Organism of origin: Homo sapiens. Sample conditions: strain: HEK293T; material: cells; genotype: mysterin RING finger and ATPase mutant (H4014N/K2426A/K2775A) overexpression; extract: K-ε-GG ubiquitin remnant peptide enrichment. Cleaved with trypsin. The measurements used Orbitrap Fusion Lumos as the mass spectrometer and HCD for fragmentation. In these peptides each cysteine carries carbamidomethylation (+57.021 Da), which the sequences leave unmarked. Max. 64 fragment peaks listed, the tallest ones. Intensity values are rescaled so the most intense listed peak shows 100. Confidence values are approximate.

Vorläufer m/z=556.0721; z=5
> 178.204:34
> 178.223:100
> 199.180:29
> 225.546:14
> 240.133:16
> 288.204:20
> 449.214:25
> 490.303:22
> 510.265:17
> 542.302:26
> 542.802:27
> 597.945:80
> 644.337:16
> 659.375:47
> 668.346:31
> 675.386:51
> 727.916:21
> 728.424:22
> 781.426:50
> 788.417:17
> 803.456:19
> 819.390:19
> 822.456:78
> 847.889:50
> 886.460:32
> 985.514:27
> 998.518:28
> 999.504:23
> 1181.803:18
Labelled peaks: [(449.214, "b3"), (510.265, "y7^2"), (597.945, "y15^3"), (675.386, "b5"), (819.390, "y13^2"), (822.456, "b6"), (847.889, "y14^2"), (985.514, "b7")]
Best hit: RYELLFYPGDGSVEMHDVK[+114.0429]NHR, strong
Modified residues: a diglycine remnant of ubiquitin on K19; Calculated mass: 2775.3187 Da; Mass error: +1.9 ppm; Explained intensity: 36%; Bond coverage: 7 of 21; From protein: Nucleoside diphosphate kinase homolog 7 (NME7, Q9Y5B8); Residues: 23-44; Species: Homo sapiens; Observed mass: 2775.324 Da; Order not fixed by the main ion series: R1-E3, D10-M15, H16-R22